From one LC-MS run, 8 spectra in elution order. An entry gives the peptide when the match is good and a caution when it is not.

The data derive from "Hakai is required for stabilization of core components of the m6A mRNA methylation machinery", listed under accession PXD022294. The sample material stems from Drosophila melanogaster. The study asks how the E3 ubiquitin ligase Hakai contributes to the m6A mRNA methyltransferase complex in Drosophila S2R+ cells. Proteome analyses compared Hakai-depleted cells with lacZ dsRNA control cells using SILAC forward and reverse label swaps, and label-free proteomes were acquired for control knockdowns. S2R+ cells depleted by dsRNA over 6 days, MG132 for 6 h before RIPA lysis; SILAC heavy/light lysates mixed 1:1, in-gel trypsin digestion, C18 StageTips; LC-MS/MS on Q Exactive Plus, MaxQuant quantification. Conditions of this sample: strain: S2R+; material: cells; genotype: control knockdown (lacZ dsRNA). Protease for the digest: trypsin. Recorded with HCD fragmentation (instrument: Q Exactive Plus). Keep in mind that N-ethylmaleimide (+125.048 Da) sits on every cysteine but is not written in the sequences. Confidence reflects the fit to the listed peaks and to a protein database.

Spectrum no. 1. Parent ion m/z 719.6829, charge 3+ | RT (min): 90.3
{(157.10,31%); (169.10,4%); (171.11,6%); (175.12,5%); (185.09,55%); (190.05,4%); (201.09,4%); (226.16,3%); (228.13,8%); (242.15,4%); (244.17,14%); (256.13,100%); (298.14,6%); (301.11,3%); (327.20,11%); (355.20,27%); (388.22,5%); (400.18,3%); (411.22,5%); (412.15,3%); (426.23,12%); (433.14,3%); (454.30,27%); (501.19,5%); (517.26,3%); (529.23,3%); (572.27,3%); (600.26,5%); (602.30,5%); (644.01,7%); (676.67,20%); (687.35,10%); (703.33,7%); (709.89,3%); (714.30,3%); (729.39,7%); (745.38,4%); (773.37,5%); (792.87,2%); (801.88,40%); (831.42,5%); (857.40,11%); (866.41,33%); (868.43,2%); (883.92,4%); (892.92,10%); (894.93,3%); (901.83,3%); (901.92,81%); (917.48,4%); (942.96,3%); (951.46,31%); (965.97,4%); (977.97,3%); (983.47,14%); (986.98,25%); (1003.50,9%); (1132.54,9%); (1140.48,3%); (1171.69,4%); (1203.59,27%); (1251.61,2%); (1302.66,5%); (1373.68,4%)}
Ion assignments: 157.10 [a2], 171.11 [int(AV)], 185.09 [b2], 201.09 [int(AE)], 226.16 [y2-H2O], 228.13 [a3], 242.15 [int(AAV)], 244.17 [y2], 256.13 [b3], 301.11 [int(GGDA)], 327.20 [a4], 355.20 [b4], 388.22 [y4], 426.23 [b5], 517.26 [y5], 602.30 [y12^2], 687.35 [y14^2], 703.33 [y7], 773.37 [y16^2], 792.87 [y17-H2O^2], 801.88 [y17^2], 831.42 [y8], 857.40 [y18-H2O^2], 866.41 [y18^2], 892.92 [y19-H2O^2], 901.92 [y19^2], 951.46 [y20^2], 977.97 [y21-H2O^2], 986.98 [y21^2], 1003.50 [y10], 1132.54 [y11], 1203.59 [y12], 1302.66 [y13], 1373.68 [y14]
Shortlist:
1. (+26.02)-SAAVAEGGDAVAETAKGEEGSPK | strong, 85%
Share of listed intensity explained: 79%
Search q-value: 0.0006
Organism: Drosophila melanogaster
Measured neutral mass: 2156.027 Da

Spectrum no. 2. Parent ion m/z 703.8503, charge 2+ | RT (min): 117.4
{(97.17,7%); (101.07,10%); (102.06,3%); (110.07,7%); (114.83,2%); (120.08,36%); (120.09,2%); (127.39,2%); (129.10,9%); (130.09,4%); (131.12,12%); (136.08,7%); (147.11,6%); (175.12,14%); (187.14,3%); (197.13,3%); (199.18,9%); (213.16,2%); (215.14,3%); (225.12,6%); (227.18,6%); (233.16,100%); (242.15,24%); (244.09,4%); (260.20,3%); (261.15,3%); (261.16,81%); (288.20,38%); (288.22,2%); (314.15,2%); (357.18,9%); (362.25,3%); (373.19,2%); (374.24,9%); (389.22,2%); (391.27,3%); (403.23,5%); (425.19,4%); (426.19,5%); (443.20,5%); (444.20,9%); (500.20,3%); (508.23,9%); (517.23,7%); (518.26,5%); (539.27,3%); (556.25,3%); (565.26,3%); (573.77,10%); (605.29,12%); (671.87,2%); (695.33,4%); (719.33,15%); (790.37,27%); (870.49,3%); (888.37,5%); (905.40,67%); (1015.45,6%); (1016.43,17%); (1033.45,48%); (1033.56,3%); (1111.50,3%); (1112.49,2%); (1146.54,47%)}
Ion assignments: 101.07 [imm(Q)], 120.08 [imm(F)], 175.12 [y1], 199.18 [int(II-CO)], 227.18 [int(II)], 233.16 [a2], 242.15 [int(IQ)], 244.09 [int(QN(+0.98))], 261.16 [b2], 288.20 [y2], 357.18 [int(IQN(+0.98))], 374.24 [b3], 403.23 [y3], 444.20 [y8-H2O^2], 508.23 [y9-H2O^2], 517.23 [y9^2], 518.26 [y4], 565.26 [y10-NH3^2], 573.77 [y10^2], 605.29 [y5], 719.33 [y6], 790.37 [y7], 888.37 [y8-NH3], 905.40 [y8], 1015.45 [y9-H2O], 1016.43 [y9-NH3], 1033.45 [y9], 1146.54 [y10]
Shortlist:
1. FIIQN(+0.98)ANSDDLR | very strong, 99%
Elemental formula: C60H95N17O22
Share of listed intensity explained: 82%
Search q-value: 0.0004
Organism: Drosophila melanogaster
Measured neutral mass: 1405.686 Da

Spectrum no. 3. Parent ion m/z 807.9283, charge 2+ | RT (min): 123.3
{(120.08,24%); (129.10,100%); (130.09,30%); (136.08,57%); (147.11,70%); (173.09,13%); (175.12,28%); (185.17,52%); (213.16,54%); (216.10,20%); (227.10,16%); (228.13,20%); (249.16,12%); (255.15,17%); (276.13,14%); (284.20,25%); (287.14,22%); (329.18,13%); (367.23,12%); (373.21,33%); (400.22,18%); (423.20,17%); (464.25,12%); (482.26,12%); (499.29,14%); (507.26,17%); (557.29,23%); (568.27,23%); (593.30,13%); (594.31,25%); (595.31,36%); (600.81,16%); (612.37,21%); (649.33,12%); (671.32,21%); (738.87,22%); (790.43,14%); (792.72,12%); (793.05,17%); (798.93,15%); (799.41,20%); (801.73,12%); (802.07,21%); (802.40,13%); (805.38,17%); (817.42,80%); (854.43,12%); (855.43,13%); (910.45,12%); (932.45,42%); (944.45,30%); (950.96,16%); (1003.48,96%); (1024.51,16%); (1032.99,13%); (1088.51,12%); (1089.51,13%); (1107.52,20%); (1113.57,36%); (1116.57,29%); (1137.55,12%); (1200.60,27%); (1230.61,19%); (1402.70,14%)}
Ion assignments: 129.10 [y1-H2O], 130.09 [y1-NH3], 147.11 [y1], 185.17 [a2], 213.16 [b2], 284.20 [b3], 287.14 [int(ATN)], 329.18 [int(TNI)], 367.23 [b4-H2O], 400.22 [int(ATNI)], 482.26 [b5-NH3], 499.29 [b5], 507.26 [y4], 612.37 [b6], 649.33 [y6], 798.93 [p-H2O^2], 799.41 [p-NH3^2], 817.42 [y8], 932.45 [y9], 1003.48 [y10], 1116.57 [y11], 1230.61 [y12], 1402.70 [y14]
Shortlist:
1. LVATNIADPAAAAAW(+31.99)K | strong, 85%
Elemental formula: C72H115N19O23
Share of listed intensity explained: 50%
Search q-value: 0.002
Organism: Drosophila melanogaster
Measured neutral mass: 1613.842 Da

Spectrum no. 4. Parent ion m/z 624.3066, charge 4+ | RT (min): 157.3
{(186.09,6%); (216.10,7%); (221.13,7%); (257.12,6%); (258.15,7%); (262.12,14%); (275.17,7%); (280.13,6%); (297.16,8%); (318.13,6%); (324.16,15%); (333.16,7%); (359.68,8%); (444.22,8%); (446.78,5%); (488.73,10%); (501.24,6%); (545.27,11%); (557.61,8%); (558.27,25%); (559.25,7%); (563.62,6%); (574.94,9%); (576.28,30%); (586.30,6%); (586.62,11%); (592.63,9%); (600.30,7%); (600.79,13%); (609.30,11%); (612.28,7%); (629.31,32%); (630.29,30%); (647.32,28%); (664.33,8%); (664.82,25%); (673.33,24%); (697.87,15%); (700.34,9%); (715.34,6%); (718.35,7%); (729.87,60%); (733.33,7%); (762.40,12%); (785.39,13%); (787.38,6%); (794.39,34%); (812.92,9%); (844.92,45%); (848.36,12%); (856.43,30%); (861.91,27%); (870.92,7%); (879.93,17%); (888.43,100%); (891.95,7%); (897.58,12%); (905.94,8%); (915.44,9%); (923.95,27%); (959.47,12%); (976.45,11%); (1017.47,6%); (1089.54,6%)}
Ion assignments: 186.09 [int(NA)], 216.10 [b2], 257.12 [int(QQ)], 258.15 [y2-NH3], 262.12 [int(FN)], 275.17 [y2], 297.16 [b3-H2O], 318.13 [int(STE)], 333.16 [int(FNA)], 444.22 [b4-H2O], 488.73 [y8^2], 545.27 [y9^2], 558.27 [b5-H2O], 559.25 [b5-NH3], 563.62 [y14^3], 576.28 [b5], 586.30 [y5], 592.63 [y15^3], 600.30 [y10-H2O^2], 600.79 [y10-NH3^2], 609.30 [y10^2], 629.31 [b6-H2O], 630.29 [b6-NH3], 647.32 [b6], 664.33 [y11-H2O^2], 664.82 [y11-NH3^2], 673.33 [y11^2], 697.87 [y12-CH4SO^2], 700.34 [b7-H2O], 718.35 [b7], 729.87 [y12^2], 733.33 [y6], 762.40 [y13-CH4SO^2], 785.39 [y13-H2O^2], 787.38 [b8-H2O], 794.39 [y13^2], 812.92 [y14-CH4SO^2], 844.92 [y14^2], 848.36 [y7], 856.43 [y15-CH4SO^2], 879.93 [y15-NH3^2], 888.43 [y15^2], 891.95 [y16-CH4SO^2], 915.44 [y16-NH3^2], 923.95 [y16^2], 959.47 [y17^2], 976.45 [y8], 1089.54 [y9]
Shortlist:
1. QSVFNAASTELQQLKDM(+15.99)SSHQK isolated at M+1 | very strong, 99%
Elemental formula: C104H169N31O38S
Share of listed intensity explained: 84%
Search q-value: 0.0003
Organism: Drosophila melanogaster
Measured neutral mass: 2493.197 Da (M+1 peak)

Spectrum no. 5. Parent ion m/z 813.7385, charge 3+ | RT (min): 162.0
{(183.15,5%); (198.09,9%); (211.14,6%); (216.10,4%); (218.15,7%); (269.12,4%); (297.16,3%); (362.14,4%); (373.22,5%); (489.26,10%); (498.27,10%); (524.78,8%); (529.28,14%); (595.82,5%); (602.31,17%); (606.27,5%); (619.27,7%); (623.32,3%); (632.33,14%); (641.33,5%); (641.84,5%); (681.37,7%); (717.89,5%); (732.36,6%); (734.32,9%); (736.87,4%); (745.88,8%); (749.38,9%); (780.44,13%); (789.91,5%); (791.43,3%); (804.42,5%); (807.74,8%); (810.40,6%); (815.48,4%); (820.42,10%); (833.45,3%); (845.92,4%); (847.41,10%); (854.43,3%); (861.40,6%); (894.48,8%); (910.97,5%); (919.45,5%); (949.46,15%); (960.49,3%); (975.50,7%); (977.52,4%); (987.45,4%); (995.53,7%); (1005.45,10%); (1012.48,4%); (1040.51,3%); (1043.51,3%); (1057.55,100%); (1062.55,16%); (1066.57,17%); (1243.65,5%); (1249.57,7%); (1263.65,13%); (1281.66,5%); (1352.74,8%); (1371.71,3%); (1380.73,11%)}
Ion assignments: 218.15 [y2], 362.14 [b3], 373.22 [int(PFK)], 595.82 [y11^2], 602.31 [y6], 619.27 [b5], 717.89 [y13^2], 732.36 [b6], 736.87 [b13-H2O^2], 745.88 [b13^2], 749.38 [y7], 789.91 [y15^2], 807.74 [p-H2O^3], 810.40 [b14^2], 820.42 [y8], 845.92 [b15^2], 854.43 [y16^2], 861.40 [b7], 910.97 [y17^2], 919.45 [b16^2], 949.46 [y9], 975.50 [y18^2], 987.45 [b9-H2O], 1005.45 [b9], 1062.55 [y10], 1249.57 [b11]
Shortlist:
1. (+26.02)-YGDKEIEGSPFKLEAFPTGEAK | moderate, 70%
Measured neutral mass: 2438.194 Da

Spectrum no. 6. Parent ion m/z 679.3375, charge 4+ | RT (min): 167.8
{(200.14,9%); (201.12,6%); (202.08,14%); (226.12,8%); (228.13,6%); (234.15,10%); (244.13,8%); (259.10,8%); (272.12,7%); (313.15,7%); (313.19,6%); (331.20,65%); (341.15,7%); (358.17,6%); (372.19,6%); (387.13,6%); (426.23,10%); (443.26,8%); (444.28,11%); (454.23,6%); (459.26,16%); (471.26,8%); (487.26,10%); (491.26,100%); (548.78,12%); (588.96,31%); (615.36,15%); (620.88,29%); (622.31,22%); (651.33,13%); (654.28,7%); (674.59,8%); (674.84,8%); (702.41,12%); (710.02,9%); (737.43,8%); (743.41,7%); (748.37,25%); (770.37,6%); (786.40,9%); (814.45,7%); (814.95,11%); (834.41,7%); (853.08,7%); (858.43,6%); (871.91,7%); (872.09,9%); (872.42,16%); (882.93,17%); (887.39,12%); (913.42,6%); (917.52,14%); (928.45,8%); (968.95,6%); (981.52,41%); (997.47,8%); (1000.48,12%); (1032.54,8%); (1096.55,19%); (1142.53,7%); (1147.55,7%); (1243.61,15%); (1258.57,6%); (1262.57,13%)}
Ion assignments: 200.14 [int(NI-CO)], 201.12 [int(LS)], 202.08 [int(SN)], 226.12 [b3-H2O], 228.13 [int(NI)], 234.15 [y2], 244.13 [b3], 259.10 [int(GSN)], 313.19 [y3-H2O], 331.20 [y3], 341.15 [b4-NH3], 358.17 [b4], 372.19 [int(GSNI)], 387.13 [int(SCA)], 443.26 [a5], 444.28 [y4], 454.23 [b5-NH3], 459.26 [y9-CH4SO^2], 471.26 [b5], 491.26 [y9^2], 548.78 [y10^2], 622.31 [y11^2], 651.33 [int(PM(+15.99)GHVL)], 674.59 [p-H2O^4], 674.84 [p-NH3^4], 710.02 [y19^3], 737.43 [y7], 748.37 [y20^3], 853.08 [y23^3], 858.43 [b9], 871.91 [y15^2], 872.09 [y24^3], 872.42 [y24^3 isotope], 917.52 [y9-CH4SO], 928.45 [y16^2], 981.52 [y9], 1032.54 [y10-CH4SO], 1096.55 [y10], 1243.61 [y11]
Shortlist:
1. VGSNIDSGKLSCAIFDPM(+15.99)GHVLPSK isolated at M+1 | very strong, 98%
Elemental formula: C118H189N31O38S2
Share of listed intensity explained: 68%
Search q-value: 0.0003
Organism: Drosophila melanogaster
Measured neutral mass: 2713.321 Da (M+1 peak)

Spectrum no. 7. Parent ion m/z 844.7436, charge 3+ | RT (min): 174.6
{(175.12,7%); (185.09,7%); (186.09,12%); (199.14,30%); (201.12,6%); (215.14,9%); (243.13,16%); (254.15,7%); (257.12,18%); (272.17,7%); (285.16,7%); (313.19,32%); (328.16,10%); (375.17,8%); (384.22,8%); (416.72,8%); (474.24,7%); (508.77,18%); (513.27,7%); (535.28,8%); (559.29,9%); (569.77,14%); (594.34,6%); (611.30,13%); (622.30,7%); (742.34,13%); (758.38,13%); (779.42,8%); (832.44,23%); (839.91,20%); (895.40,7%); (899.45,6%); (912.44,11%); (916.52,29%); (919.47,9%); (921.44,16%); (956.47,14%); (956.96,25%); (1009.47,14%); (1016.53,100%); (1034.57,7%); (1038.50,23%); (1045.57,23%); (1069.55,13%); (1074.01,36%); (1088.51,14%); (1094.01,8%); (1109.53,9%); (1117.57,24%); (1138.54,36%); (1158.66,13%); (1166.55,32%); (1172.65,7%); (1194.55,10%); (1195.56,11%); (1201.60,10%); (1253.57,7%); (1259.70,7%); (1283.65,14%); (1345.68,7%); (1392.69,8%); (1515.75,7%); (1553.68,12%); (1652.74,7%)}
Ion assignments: 199.14 [b2], 285.16 [int(VNA)], 313.19 [b3], 375.17 [y2], 384.22 [b4], 474.24 [y3], 569.77 [y9^2], 594.34 [int(PIFHV)], 611.30 [y4], 742.34 [y5], 895.40 [y15^2], 912.44 [y7], 1074.01 [y18^2], 1109.53 [y19^2], 1138.54 [y9], 1166.55 [y20^2], 1253.57 [y10], 1392.69 [b13], 1553.68 [y13], 1652.74 [y14]
Shortlist:
1. VVNAPIFHVNADDPEAVMHVCK isolated at M+2 | very strong, 99%
Elemental formula: C112H172N30O33S2
Share of listed intensity explained: 32%
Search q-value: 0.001
Organism: Drosophila melanogaster
Measured neutral mass: 2531.209 Da (M+2 peak)

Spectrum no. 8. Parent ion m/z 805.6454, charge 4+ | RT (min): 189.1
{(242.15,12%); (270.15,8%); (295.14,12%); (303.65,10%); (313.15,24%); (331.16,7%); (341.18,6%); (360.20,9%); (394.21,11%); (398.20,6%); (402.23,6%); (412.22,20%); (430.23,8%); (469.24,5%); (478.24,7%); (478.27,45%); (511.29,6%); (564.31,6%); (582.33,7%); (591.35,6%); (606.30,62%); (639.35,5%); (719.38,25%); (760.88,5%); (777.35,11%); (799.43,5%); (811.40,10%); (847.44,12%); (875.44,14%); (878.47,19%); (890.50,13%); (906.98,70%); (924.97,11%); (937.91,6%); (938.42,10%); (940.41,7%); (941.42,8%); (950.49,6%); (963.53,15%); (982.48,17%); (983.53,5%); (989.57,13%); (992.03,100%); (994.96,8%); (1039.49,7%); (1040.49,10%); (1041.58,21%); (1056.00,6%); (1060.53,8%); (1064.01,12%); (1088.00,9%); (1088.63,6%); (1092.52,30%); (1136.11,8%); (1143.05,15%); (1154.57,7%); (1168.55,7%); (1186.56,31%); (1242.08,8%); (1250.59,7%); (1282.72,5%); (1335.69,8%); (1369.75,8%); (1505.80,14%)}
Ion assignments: 270.15 [int(APT)], 295.14 [b6-NH3^2], 303.65 [b6^2], 341.18 [int(APTA)], 360.20 [b7^2], 398.20 [int(PTAQ)], 430.23 [int(IQST)], 478.24 [b5], 511.29 [int(PTAQI)], 606.30 [b6], 639.35 [int(PTAQIQ)], 719.38 [b7], 760.88 [y13^2], 811.40 [y14^2], 847.44 [b8], 875.44 [y15^2], 924.97 [y16^2], 950.49 [y17-CH4SO^2], 982.48 [y17^2], 1060.53 [y19-CH4SO^2], 1064.01 [y18^2], 1092.52 [y19^2], 1143.05 [y20^2], 1154.57 [y21-CH4SO^2], 1186.56 [y21^2], 1242.08 [y22-NH3^2], 1250.59 [y22^2]
Shortlist:
1. HAPTAQIQSTGYDVQTLIAEM(+15.99)RDGMNQVK isolated at M+1 | weak, 50%
2. HAPTAQIQSTGYDVQTLIAEMRDGM(+15.99)NQVK isolated at M+1 | weak, 40%
The fragments leave the site open.
Organism: Drosophila melanogaster
Measured neutral mass: 3218.552 Da (M+1 peak)